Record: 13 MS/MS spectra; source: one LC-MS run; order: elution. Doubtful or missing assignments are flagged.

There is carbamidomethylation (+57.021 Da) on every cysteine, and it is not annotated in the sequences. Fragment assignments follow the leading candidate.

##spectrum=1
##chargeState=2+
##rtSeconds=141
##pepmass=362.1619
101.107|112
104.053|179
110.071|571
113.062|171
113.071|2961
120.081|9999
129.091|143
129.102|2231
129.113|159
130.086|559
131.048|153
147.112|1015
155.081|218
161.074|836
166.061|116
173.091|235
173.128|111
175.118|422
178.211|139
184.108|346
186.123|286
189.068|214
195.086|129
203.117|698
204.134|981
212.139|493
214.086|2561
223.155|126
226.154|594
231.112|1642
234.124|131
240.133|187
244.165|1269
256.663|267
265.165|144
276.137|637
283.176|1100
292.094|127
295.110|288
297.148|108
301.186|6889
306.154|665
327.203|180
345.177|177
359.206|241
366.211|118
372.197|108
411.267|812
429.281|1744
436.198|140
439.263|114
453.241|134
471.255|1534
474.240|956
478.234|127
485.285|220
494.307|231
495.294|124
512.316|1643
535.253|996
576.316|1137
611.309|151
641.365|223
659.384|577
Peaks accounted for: 101.107 [immonium K] | 104.053 [immonium M] | 129.102 [y1-H2O+] | 130.086 [y1-NH3+] | 147.112 [y1+] | 161.074 [a2+] | 189.068 [b2+] | 226.154 [y2-H2O+] | 244.165 [y2+] | 327.203 [y3-CH4SO+] | 471.255 [y5-CH4SO+] | 478.234 [y4+] | 535.253 [y5+]
Leading candidate: GMGSM[Oxidation]PK [high, 90%]
Mods: oxidation on M5; Mass error: +0.2 ppm; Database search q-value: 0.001; Observed mass: 722.309 Da

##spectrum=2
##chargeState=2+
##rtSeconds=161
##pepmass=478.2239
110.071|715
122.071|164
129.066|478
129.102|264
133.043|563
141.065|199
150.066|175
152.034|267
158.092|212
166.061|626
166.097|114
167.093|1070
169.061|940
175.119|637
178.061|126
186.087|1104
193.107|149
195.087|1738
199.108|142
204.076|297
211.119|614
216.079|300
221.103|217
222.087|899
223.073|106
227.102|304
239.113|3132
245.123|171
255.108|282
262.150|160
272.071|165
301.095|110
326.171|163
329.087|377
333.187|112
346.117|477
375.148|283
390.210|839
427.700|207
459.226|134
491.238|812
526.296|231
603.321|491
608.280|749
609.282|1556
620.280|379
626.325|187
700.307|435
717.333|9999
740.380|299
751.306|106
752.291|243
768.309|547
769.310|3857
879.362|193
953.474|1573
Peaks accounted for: 110.071 [immonium H] | 133.043 [immonium C(cam)] | 158.092 [y1-NH3+] | 175.119 [y1+] | 199.108 [int PE-CO] | 211.119 [a2+] | 221.103 [b2-H2O+] | 227.102 [int PE] | 239.113 [b2+] | 326.171 [int PEV] | 375.148 [y3-NH3+] | 427.700 [y7++] | 491.238 [y4+] | 620.280 [y5+] | 700.307 [y6-NH3+] | 717.333 [y6+]
Leading candidate: THPEVCGR [very high, 99%]
Mods: only the fixed ones; Mass error: -0.9 ppm; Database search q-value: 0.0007; Observed mass: 954.433 Da

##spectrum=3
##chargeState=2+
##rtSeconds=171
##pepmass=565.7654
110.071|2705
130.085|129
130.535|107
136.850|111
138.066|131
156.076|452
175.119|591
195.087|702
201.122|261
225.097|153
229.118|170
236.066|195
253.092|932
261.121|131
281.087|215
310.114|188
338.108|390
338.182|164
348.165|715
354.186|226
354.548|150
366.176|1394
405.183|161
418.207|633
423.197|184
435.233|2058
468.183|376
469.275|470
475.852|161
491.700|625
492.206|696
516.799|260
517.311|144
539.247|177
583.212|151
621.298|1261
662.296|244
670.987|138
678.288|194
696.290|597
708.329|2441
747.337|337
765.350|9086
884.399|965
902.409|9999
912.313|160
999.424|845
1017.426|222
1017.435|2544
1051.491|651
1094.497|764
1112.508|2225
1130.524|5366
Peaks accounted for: 110.071 [immonium H] | 175.119 [y1+] | 195.087 [int HG] | 201.122 [a2+] | 225.097 [int DH-CO] | 229.118 [b2+] | 253.092 [int DH] | 261.121 [int PY] | 310.114 [int DHG] | 338.182 [y2+] | 348.165 [b3-H2O+] | 366.176 [b3+] | 405.183 [b4-H2O+] | 418.207 [y3-NH3+] | 423.197 [b4+] | 435.233 [y3+] | 621.298 [y5+] | 678.288 [b7-H2O+] | 696.290 [b7+] | 708.329 [y6+] | 747.337 [y7-H2O+] | 765.350 [y7+] | 884.399 [y8-H2O+] | 902.409 [y8+] | 999.424 [y9-H2O+] | 1017.435 [y9+] | 1130.524 [precursor+]
Leading candidate: LDHGSGEPYR [very high, 99%]
Mods: none; Mass error: +0.9 ppm; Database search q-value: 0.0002; Observed mass: 1129.516 Da

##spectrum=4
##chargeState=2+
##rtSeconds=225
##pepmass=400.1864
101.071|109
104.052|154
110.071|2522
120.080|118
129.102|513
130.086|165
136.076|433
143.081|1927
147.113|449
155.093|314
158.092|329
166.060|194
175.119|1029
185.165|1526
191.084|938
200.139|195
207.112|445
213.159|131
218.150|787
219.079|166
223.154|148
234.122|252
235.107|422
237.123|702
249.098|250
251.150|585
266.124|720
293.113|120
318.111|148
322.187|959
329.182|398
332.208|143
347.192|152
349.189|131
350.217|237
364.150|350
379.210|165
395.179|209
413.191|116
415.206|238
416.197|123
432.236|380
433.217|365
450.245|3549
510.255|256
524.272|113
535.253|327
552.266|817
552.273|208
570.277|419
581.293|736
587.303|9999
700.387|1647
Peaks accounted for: 104.052 [immonium M] | 129.102 [y1-H2O+] | 130.086 [y1-NH3+] | 136.076 [immonium Y] | 147.113 [y1+] | 191.084 [a2+] | 200.139 [y2-H2O+] | 218.150 [y2+] | 219.079 [b2+] | 329.182 [y3-H2O+] | 347.192 [y3+] | 510.255 [y4+] | 581.293 [y5+]
Leading candidate: SMAYEAK [high, 90%]
Mods: none; Mass error: +0.1 ppm; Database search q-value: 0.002; Observed mass: 798.358 Da

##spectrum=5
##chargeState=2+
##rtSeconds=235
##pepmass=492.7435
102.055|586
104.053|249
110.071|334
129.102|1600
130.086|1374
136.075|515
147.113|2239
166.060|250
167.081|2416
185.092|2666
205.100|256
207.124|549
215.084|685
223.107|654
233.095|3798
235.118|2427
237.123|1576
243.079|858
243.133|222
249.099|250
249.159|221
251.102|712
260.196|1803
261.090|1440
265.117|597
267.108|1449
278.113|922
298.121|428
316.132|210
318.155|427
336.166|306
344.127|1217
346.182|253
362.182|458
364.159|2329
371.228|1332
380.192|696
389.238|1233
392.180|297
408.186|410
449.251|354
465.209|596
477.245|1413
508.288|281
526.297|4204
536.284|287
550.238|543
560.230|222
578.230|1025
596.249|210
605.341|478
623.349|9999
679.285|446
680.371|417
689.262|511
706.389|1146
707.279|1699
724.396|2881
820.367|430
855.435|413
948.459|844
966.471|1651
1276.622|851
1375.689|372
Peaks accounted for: 102.055 [a1+] | 104.053 [immonium M] | 110.071 [immonium H] | 129.102 [y1-H2O+] | 130.086 [y1-NH3+] | 147.113 [y1+] | 207.124 [int PH-CO] | 233.095 [a2+] | 235.118 [int PH] | 243.079 [b2-H2O+] | 243.133 [int EI] | 249.099 [int HE-H2O] | 260.196 [y2+] | 261.090 [b2+] | 267.108 [int HE] | 318.155 [int TPH-H2O] | 336.166 [int TPH] | 344.127 [b3-H2O+] | 362.182 [int HEI-H2O] | 364.159 [int PHE] | 371.228 [y3-H2O+] | 380.192 [int HEI] | 389.238 [y3+] | 465.209 [int TPHE] | 477.245 [int PHEI] | 508.288 [y4-H2O+] | 526.297 [y4+] | 596.249 [b5+] | 605.341 [y5-H2O+] | 623.349 [y5+] | 706.389 [y6-H2O+] | 707.279 [b6-H2O+] | 724.396 [y6+] | 820.367 [b7-H2O+] | 855.435 [y7+]
Leading candidate: EMTPHEIK [very high, 99%]
Mods: none; Mass error: -2.2 ppm; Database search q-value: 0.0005; Observed mass: 983.472 Da

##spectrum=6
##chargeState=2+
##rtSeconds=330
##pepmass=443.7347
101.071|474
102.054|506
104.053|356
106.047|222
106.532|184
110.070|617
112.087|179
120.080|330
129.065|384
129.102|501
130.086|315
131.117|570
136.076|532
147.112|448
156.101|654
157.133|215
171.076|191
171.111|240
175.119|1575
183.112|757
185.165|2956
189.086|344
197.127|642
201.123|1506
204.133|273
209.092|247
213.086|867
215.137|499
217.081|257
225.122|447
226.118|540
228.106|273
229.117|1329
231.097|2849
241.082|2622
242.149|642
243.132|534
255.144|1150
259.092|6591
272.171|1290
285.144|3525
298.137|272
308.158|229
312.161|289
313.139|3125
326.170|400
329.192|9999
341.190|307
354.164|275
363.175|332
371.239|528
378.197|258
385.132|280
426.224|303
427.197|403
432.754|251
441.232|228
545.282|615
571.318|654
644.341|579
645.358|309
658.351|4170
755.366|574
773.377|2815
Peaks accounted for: 102.054 [immonium E] | 112.087 [immonium R-NH3] | 175.119 [y1+] | 201.123 [a2+] | 229.117 [b2+] | 255.144 [y2-NH3+] | 272.171 [y2+] | 298.137 [b3-H2O+] | 371.239 [y3+] | 571.318 [y5+] | 658.351 [y6+] | 755.366 [y7-H2O+] | 773.377 [y7+]
Leading candidate: LDSEAVPR [very high, 99%]
Mods: none; Mass error: -0.8 ppm; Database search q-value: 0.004; Observed mass: 885.455 Da

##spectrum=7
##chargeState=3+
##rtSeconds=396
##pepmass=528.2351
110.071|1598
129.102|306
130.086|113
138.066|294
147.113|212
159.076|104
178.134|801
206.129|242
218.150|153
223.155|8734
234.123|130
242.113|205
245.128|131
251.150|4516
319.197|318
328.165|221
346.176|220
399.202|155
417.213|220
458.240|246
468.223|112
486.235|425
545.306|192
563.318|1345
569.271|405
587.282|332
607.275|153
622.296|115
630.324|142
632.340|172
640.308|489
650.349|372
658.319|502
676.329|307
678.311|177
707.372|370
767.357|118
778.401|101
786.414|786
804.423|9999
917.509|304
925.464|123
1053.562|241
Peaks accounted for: 110.071 [immonium H] | 159.076 [a2+] | 767.357 [y6+]
Leading candidate: GEEDSVAQWGDHPR [low, 60%] / DSGNSGLAEKCWMK [very low, 10%]
Observed mass: 1581.683 Da

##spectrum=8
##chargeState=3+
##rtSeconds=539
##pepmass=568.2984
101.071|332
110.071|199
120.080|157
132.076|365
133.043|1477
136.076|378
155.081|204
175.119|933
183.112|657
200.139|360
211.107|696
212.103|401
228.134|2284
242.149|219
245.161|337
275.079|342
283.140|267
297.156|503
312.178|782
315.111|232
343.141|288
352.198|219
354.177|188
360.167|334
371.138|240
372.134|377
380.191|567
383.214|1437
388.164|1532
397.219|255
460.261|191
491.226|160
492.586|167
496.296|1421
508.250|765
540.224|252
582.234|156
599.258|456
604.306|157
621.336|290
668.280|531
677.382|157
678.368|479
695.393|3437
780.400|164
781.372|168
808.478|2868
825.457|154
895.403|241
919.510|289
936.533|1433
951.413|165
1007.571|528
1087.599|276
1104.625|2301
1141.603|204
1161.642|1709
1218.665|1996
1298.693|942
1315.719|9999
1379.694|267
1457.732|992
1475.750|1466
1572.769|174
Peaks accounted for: 101.071 [immonium Q] | 110.071 [immonium H] | 133.043 [immonium C(cam)] | 155.081 [int PG] | 175.119 [y1+] | 200.139 [a2+] | 211.107 [b2-NH3+] | 212.103 [int PGG] | 228.134 [b2+] | 242.149 [int QL] | 275.079 [int NC] | 283.140 [int GGPA] | 297.156 [int PAQ] | 312.178 [y2+] | 315.111 [int CPG] | 354.177 [int GPAQ] | 360.167 [a3+] | 371.138 [b3-NH3+] | 372.134 [int NCP] | 380.191 [int PGGPA] | 383.214 [y3+] | 388.164 [b3+] | 460.261 [y8-NH3++] | 492.586 [y14+++] | 496.296 [y4+] | 508.250 [int PGGPAQ] | 582.234 [b6-NH3+] | 599.258 [b6+] | 678.368 [y6-NH3+] | 695.393 [y6+] | 808.478 [y7+] | 895.403 [b9+] | 919.510 [y8-NH3+] | 936.533 [y8+] | 1007.571 [y9+] | 1087.599 [y10-NH3+] | 1104.625 [y10+] | 1161.642 [y11+] | 1218.665 [y12+] | 1298.693 [y13-NH3+] | 1315.719 [y13+] | 1475.750 [y14+] | 1572.769 [y15-NH3+]
Leading candidate: LNCPGGPAQLQALAHR [very high, 99%]
Mods: only the fixed ones; Mass error: +0.0 ppm; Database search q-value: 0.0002; Observed mass: 1701.873 Da

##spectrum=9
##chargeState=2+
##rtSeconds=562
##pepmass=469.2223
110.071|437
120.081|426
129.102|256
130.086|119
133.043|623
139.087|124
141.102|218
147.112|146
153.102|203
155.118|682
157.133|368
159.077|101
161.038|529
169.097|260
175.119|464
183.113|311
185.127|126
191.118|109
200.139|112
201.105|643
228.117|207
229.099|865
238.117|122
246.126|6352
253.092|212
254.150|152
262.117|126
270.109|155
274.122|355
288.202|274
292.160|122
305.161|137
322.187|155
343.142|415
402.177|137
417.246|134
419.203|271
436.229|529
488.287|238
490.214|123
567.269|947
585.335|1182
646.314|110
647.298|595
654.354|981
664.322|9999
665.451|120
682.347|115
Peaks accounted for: 120.081 [immonium F] | 133.043 [a1+] | 175.119 [y1+] | 201.105 [int PM-CO] | 229.099 [int PM] | 246.126 [a2+] | 262.117 [int NF] | 274.122 [b2+] | 305.161 [y2-NH3+] | 322.187 [y2+] | 343.142 [int PMN] | 419.203 [y3-NH3+] | 436.229 [y3+] | 490.214 [int PMNF] | 567.269 [y4+] | 647.298 [y5-NH3+] | 664.322 [y5+]
Leading candidate: CLPMNFR [very high, 99%]
Mods: only the fixed ones; Mass error: -1.0 ppm; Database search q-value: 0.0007; Observed mass: 936.430 Da

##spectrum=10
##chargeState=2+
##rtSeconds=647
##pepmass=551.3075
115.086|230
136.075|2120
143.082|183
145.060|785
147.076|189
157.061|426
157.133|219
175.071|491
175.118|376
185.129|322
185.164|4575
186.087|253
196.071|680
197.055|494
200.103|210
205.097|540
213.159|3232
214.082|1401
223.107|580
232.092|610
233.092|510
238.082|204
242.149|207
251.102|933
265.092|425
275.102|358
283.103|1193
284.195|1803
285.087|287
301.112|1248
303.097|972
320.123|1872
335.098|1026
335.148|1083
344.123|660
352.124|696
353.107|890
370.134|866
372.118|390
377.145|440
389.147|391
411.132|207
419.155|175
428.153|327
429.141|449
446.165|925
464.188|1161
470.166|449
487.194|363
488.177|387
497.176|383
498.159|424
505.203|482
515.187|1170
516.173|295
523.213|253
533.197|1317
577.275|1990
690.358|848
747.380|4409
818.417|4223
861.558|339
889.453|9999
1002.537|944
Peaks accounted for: 115.086 [int AA-CO] | 143.082 [int AA] | 157.133 [int LA-CO] | 175.118 [y1+] | 185.129 [int LA] | 185.164 [a2+] | 200.103 [int AAG] | 213.159 [b2+] | 242.149 [int AGL] | 284.195 [b3+] | 335.148 [y2+] | 464.188 [y3+] | 577.275 [y4+] | 690.358 [y5+] | 747.380 [y6+] | 818.417 [y7+] | 889.453 [y8+] | 1002.537 [y9+]
Leading candidate: VLAAGLLECR [very high, 99%]
Mods: only the fixed ones; Mass error: -0.7 ppm; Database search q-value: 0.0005; Observed mass: 1100.600 Da

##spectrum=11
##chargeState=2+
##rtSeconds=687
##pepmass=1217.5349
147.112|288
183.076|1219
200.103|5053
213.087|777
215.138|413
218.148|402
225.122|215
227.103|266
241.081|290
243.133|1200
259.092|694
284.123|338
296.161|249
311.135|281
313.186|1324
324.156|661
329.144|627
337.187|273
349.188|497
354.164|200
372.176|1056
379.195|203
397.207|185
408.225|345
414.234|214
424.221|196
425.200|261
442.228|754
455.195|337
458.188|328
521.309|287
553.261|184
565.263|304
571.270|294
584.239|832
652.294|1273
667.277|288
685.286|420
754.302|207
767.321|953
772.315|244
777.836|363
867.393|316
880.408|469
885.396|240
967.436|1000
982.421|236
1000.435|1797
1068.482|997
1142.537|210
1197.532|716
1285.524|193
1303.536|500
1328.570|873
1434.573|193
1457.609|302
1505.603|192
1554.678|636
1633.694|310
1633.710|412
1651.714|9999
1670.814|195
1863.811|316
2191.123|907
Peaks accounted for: 147.112 [y1+] | 183.076 [b2-NH3+] | 200.103 [b2+] | 213.087 [int PD] | 215.138 [int IE-CO] | 218.148 [y2+] | 225.122 [int IE-H2O] | 227.103 [int EP] | 241.081 [int EE-H2O] | 243.133 [int IE] | 259.092 [int EE] | 296.161 [b3-NH3+] | 313.186 [b3+] | 324.156 [int PPE] | 349.188 [y3+] | 354.164 [int IEE-H2O] | 372.176 [int IEE] | 414.234 [a4+] | 424.221 [b4-H2O+] | 425.200 [b4-NH3+] | 442.228 [b4+] | 455.195 [int PPEM] | 553.261 [b5-H2O+] | 565.263 [y5+] | 571.270 [b5+] | 584.239 [int PPEME] | 652.294 [y6+] | 667.277 [int PDPPEM] | 685.286 [int PPEMET] | 767.321 [y7+] | 777.836 [y14++] | 880.408 [b8+] | 967.436 [y9+] | 1068.482 [y10+] | 1197.532 [y11+] | 1328.570 [y12+] | 1457.609 [y13+] | 1633.710 [y15-H2O+] | 1651.714 [y15+]
Leading candidate: AQIEEPDPPEMETSLDSSEMAK [very high, 99%]
Mods: none; Mass error: -0.4 ppm; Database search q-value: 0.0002; Observed mass: 2433.055 Da

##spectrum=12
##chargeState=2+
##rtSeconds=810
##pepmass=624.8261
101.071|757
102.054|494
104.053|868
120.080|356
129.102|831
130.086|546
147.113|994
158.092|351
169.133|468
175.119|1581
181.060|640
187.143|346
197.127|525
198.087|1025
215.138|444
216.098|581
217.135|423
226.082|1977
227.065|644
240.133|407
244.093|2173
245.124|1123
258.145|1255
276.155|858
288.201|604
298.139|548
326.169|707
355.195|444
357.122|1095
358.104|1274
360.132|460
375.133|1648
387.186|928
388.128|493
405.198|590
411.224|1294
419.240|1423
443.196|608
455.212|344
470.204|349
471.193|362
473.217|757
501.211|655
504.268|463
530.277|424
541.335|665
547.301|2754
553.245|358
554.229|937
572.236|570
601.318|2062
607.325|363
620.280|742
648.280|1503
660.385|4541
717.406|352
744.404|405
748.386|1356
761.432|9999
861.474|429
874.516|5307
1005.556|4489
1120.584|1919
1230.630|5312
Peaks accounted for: 101.071 [a1+] | 104.053 [immonium M] | 158.092 [y1-NH3+] | 175.119 [y1+] | 187.143 [int LT-CO] | 197.127 [int LT-H2O] | 215.138 [int LT] | 216.098 [a2+] | 226.082 [b2-H2O+] | 227.065 [b2-NH3+] | 244.093 [b2+] | 288.201 [y2+] | 357.122 [b3-H2O+] | 358.104 [b3-NH3+] | 375.133 [b3+] | 419.240 [y3+] | 470.204 [b4-H2O+] | 471.193 [b4-NH3+] | 530.277 [y4-NH3+] | 547.301 [y4+] | 572.236 [b5-NH3+] | 660.385 [y5+] | 744.404 [y6-NH3+] | 761.432 [y6+] | 874.516 [y7+] | 1005.556 [y8+] | 1120.584 [y9+]
Leading candidate: QDMLTLQMIR [low, 60%] / QDMLTLQMLR [very low, 35%]
Observed mass: 1247.638 Da

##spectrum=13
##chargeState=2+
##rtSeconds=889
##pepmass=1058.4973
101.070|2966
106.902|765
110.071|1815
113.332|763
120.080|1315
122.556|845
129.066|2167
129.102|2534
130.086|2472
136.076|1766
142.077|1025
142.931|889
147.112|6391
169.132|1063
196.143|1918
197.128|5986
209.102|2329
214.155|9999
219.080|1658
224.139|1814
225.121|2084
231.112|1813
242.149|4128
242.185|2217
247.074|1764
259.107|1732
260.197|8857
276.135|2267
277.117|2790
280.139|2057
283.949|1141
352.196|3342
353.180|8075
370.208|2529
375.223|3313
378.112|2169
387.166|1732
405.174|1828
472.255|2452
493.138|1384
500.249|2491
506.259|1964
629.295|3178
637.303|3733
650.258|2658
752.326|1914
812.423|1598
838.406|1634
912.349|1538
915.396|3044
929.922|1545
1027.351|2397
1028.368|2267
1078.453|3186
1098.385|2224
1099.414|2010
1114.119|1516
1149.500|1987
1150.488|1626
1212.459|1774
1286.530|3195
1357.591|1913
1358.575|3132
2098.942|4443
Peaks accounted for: 101.070 [a1+] | 110.071 [immonium H] | 120.080 [immonium F] | 129.102 [y1-H2O+] | 130.086 [y1-NH3+] | 136.076 [immonium Y] | 147.112 [y1+] | 209.102 [int AH] | 214.155 [a2+] | 219.080 [int DM-CO] | 224.139 [b2-H2O+] | 225.121 [b2-NH3+] | 242.149 [b2+] | 242.185 [y2-H2O+] | 247.074 [int DM] | 259.107 [int FE-H2O] | 260.197 [y2+] | 276.135 [int QF] | 277.117 [int FE] | 280.139 [int AHA] | 352.196 [b3-H2O+] | 353.180 [b3-NH3+] | 370.208 [b3+] | 375.223 [y3+] | 378.112 [int DMM] | 387.166 [int QFE-H2O] | 405.174 [int QFE] | 493.138 [int DMMD] | 500.249 [b4-NH3+] | 506.259 [y4+] | 629.295 [b5-NH3+] | 637.303 [y5+] | 752.326 [y6+] | 812.423 [b7-H2O+] | 915.396 [y7+] | 1078.453 [y8+] | 1149.500 [y9+] | 1357.591 [y11+]
Leading candidate: QIQFEIAHAYYDMMDLK [very high, 99%]
Mods: none; Mass error: -0.2 ppm; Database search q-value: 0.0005; Observed mass: 2114.980 Da

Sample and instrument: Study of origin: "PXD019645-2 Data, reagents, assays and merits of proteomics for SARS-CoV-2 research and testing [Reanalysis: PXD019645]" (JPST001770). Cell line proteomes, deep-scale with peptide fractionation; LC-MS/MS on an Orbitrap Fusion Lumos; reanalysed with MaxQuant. The enzyme used for digestion was trypsin. Spectrometer: Orbitrap Fusion Lumos.